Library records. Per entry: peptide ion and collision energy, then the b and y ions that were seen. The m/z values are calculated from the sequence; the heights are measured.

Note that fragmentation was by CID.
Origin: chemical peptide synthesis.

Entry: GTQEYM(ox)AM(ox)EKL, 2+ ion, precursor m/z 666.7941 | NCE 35
[260.197,12] (y2)
[287.135,4] (b3)
[389.239,13] (y3)
[416.178,29] (b4)
[459.209,4] (y7++)
[536.275,39] (y4)
[579.241,78] (b5)
[587.760,100] (y9++)
[601.247,80] (b10++)
[607.312,52] (y5)
[638.283,6] (y10++)
[726.276,33] (b6)
[754.347,47] (y6)
[797.313,17] (b7)
[917.411,59] (y7)
[944.349,20] (b8)
[1046.453,47] (y8)
[1073.391,61] (b9)
[1174.512,5] (y9)
[1201.486,6] (b10)

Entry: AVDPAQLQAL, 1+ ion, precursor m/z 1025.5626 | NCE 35
[444.282,1] (y4)
[454.230,2] (b5)
[572.340,8] (y5)
[582.288,14] (b6)
[695.372,59] (b7)
[740.430,50] (y7)
[823.431,63] (b8)
[855.457,24] (y8)
[894.468,100] (b9)

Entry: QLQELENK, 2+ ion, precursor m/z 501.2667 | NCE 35
[147.113,5] (y1)
[242.150,59] (b2)
[261.156,25] (y2)
[370.208,16] (b3)
[380.695,14] (y6++)
[390.198,43] (y3)
[437.237,9] (y7++)
[612.335,9] (b5)
[632.325,52] (y5)
[741.378,11] (b6)
[760.384,100] (y6)
[855.421,14] (b7)
[873.468,5] (y7)

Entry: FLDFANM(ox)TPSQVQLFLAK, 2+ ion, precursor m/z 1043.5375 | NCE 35
[331.234,6] (y3)
[376.187,3] (b3)
[478.302,20] (y4)
[591.386,9] (y5)
[594.292,13] (b5)
[689.874,2] (y12++)
[708.335,4] (b6)
[719.445,19] (y6)
[746.895,3] (y13++)
[782.414,5] (y14++)
[818.513,16] (y7)
[855.371,26] (b7)
[913.461,8] (y16++)
[946.572,5] (y8)
[956.418,29] (b8)
[970.003,4] (y17++)
[1033.604,10] (y9)
[1053.471,3] (b9)
[1130.657,100] (y10)
[1140.503,7] (b10)
[1231.704,57] (y11)
[1268.562,4] (b11)
[1367.630,8] (b12)
[1378.740,12] (y12)
[1492.783,21] (y13)
[1495.689,2] (b13)
[1563.820,11] (y14)
[1608.773,14] (b14)
[1755.841,6] (b15)
[1868.925,7] (b16)
[1939.962,3] (b17)

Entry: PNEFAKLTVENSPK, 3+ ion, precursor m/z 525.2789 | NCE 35
[212.103,14] (b2)
[244.166,8] (y2)
[331.198,2] (y3)
[337.179,4] (y6++)
[341.146,14] (b3)
[344.177,3] (b6++)
[387.703,5] (y7++)
[400.719,15] (b7++)
[444.245,13] (y8++)
[445.241,14] (y4)
[451.243,7] (b8++)
[488.214,10] (b4)
[500.777,6] (b9++)
[508.293,17] (y9++)
[543.811,15] (y10++)
[559.251,16] (b5)
[565.298,4] (b10++)
[574.283,35] (y5)
[617.346,46] (y11++)
[622.320,3] (b11++)
[665.836,7] (b12++)
[673.352,71] (y6)
[681.867,94] (y12++)
[687.346,41] (b6)
[714.362,19] (b13++)
[738.888,100] (y13++)
[774.399,51] (y7)
[800.430,4] (b7)
[887.483,17] (y8)
[901.478,2] (b8)
[1015.578,2] (y9)